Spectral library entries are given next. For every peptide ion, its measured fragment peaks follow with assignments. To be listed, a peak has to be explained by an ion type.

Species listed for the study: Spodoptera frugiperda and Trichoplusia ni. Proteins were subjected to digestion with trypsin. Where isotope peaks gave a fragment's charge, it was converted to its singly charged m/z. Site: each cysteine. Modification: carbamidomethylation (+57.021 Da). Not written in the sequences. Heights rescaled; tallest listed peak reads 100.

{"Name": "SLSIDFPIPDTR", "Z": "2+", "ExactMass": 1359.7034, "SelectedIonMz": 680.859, "msms": [[120.081,25,"immonium F"],[158.093,3,"y1-NH3"],[173.128,85,"a2"],[175.119,19,"y1"],[183.113,5,"b2-H2O"],[183.149,7,"PI-CO internal"],[185.092,4,"PD-CO internal"],[201.123,50,"b2"],[211.144,5,"PI internal"],[213.087,5,"PD internal"],[229.118,5,"ID internal"],[245.129,2,"FP internal"],[270.145,32,"b3-H2O"],[276.167,100,"y2"],[288.155,20,"b3"],[298.141,4,"SID-H2O internal"],[316.149,26,"SID internal"],[360.154,4,"DFP internal"],[383.230,3,"b4-H2O"],[471.218,13,"y4-NH3"],[488.245,24,"y4"],[601.329,5,"y5"],[698.382,78,"y6"],[845.451,54,"y7"],[960.478,34,"y8"],[1073.568,5,"y9"],[1160.596,14,"y10"]]}
Confidence in the match: very high, 99%

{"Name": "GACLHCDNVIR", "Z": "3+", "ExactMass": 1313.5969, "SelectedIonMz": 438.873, "msms": [[110.072,98,"immonium H"],[112.087,3,"immonium R-NH3"],[129.066,33,"b2"],[133.043,43,"immonium C(cam)"],[157.109,2,"y1-H2O"],[158.092,7,"y1-NH3"],[175.119,50,"y1"],[223.156,7,"LH-CO internal"],[232.075,3,"AC internal"],[251.151,22,"LH internal"],[271.175,9,"y2-NH3"],[288.203,30,"y2"],[298.097,8,"HC internal"],[387.271,12,"y3"],[390.106,3,"CDN internal"],[411.180,15,"CLH internal"],[413.124,4,"HCD internal"],[489.176,4,"CDNV internal"],[501.317,30,"y4"],[527.164,3,"HCDN internal"],[599.319,4,"y5-NH3"],[616.344,21,"y5"],[759.346,8,"y6-NH3"],[776.371,73,"y6"],[896.406,12,"y7-NH3"],[913.430,100,"y7"],[1026.514,9,"y8"],[1169.521,7,"y9-NH3"],[1186.544,12,"y9"]]}
Confidence in the match: very high, 99%

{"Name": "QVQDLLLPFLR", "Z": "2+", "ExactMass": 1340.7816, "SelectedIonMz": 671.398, "msms": [[120.081,64,"immonium F"],[158.092,6,"y1-NH3"],[175.119,68,"y1"],[183.149,14,"LP-CO internal"],[199.180,13,"LL-CO internal"],[200.139,80,"a2"],[201.124,21,"DL-CO internal"],[210.124,30,"b2-H2O"],[211.108,31,"b2-NH3"],[211.144,12,"LP internal"],[216.099,10,"QD-CO internal"],[227.175,6,"LL internal"],[228.134,34,"b2"],[229.118,17,"DL internal"],[244.093,43,"QD internal"],[245.128,12,"PF internal"],[338.182,6,"b3-H2O"],[339.166,32,"b3-NH3"],[342.203,12,"DLL internal"],[343.163,4,"VQD internal"],[357.177,7,"QDL internal"],[358.213,6,"LPF internal"],[453.208,21,"b4-H2O"],[454.194,65,"b4-NH3"],[515.303,28,"y4-NH3"],[532.326,100,"y4"],[567.279,13,"b5-NH3"],[628.385,5,"y5-NH3"],[645.409,70,"y5"],[679.374,4,"b6-H2O"],[758.495,78,"y6"],[871.575,56,"y7"],[986.605,59,"y8"],[1097.627,18,"y9-NH3"],[1114.660,48,"y9"]]}
Confidence in the match: very high, 99%